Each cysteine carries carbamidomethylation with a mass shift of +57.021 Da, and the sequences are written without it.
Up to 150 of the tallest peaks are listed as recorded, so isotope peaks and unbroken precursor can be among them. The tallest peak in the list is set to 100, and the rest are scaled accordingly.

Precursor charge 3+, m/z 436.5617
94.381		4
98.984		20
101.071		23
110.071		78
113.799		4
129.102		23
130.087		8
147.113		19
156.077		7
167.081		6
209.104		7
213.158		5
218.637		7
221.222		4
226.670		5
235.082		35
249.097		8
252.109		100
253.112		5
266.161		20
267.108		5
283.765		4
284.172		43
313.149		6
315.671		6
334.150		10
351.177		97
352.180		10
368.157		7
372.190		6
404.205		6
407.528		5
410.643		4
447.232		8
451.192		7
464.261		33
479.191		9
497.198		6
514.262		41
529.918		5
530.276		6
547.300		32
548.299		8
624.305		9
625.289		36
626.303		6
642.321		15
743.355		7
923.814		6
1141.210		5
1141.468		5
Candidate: NHVITTQTEHK
Posterior probability: 0.99
Other candidates: none in contention
Molecular formula: C55H90N18O19
Precursor mass error: +0.2 ppm
Backbone bonds with an ion: 8 of 10
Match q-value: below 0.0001
Protein's organism: Mytilus edulis
Precursor neutral mass: 1306.663 Da
Stretches of unproven order: N1-H2, T8-E9
Interpreted peaks: 101.071 = imm. Q; 110.071 = imm. H; 129.102 = y1-18; 130.087 = y1-17; 147.113 = y1; 213.158 = internal VI; 235.082 = b2-17; 249.097 = internal EH-18; 252.109 = b2; 253.112 = b2 iso1; 266.161 = y2-18; 267.108 = internal EH; 284.172 = y2; 313.149 = y5-17^2; 334.150 = b3-17; 351.177 = b3; 352.180 = b3 iso1; 368.157 = internal TEH; 372.190 = y6^2; 447.232 = b4-17; 464.261 = b4; 514.262 = y4; 547.300 = b5-18; 548.299 = b5-18 iso1; 624.305 = y5-18; 625.289 = y5-17; 642.321 = y5

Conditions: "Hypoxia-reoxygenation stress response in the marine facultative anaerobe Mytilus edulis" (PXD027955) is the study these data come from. Sample species: Mytilus edulis. Recorded for this sample: material: digestive gland mitochondria; extract: phosphoprotein enrichment; treatment: hypoxia-reoxygenation (10 min anoxia, 15 min reoxygenation). Enzymatic digestion was performed using trypsin. Acquisition was done on Q Exactive.